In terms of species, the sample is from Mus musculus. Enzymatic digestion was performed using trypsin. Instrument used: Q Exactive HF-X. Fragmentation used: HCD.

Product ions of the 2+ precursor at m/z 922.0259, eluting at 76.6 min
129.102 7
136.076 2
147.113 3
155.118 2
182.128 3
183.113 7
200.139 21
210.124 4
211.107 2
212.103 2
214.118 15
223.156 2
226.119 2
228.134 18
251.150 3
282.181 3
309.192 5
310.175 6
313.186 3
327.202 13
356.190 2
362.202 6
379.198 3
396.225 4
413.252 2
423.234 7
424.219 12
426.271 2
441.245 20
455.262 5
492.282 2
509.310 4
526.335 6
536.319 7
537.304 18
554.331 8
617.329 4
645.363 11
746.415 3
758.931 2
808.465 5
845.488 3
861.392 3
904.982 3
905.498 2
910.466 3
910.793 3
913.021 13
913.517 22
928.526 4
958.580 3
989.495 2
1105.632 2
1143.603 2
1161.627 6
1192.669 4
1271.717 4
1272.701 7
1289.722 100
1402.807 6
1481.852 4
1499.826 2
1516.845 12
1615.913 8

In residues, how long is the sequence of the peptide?
16 residues.

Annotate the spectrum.
| m/z | ion |
|---|---|
| 147.113 | y1 +K |
| 362.202 | y3 +SQ |
| 746.415 | y6 +RLD |
| 845.488 | y7 +V |
| 958.580 | y8 +I |
| 1105.632 | y9 +F |
| 1192.669 | y10 +S |
| 1289.722 | y11 +P |
| 645.363 | y11^2 |
| 1402.807 | y12 +I |
| 1516.845 | y13 +N |
| 758.931 | y13^2 |
| 1615.913 | y14 +V |
| 808.465 | y14^2 |
| 228.134 | b2 +QV |
| 327.202 | b3 +V |
| 441.245 | b4 +N |
| 554.331 | b5 +I |
| 1481.852 | b13 |
| 129.102 | y1-H2O |
| 1271.717 | y11-H2O |
| 1272.701 | y11-NH3 |
| 1499.826 | y13-NH3 |
| 210.124 | b2-H2O |
| 211.107 | b2-NH3 |
| 309.192 | b3-H2O |
| 310.175 | b3-NH3 |
| 423.234 | b4-H2O |
| 424.219 | b4-NH3 |
| 536.319 | b5-H2O |
| 537.304 | b5-NH3 |
| 200.139 | a2 |
| 413.252 | a4 |
| 526.335 | a5 |
| 913.021 | p-H2O^2 |
| 913.517 | p-NH3^2 |
| 214.118 | internal VN |
| 313.186 | internal VVN |
| 426.271 | internal VVNI |

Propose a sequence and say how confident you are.
QVVNIPSFIVRLDSQK
Confidence in the match: high, 99%

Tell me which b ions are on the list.
b2, b3, b4, b5 and b13.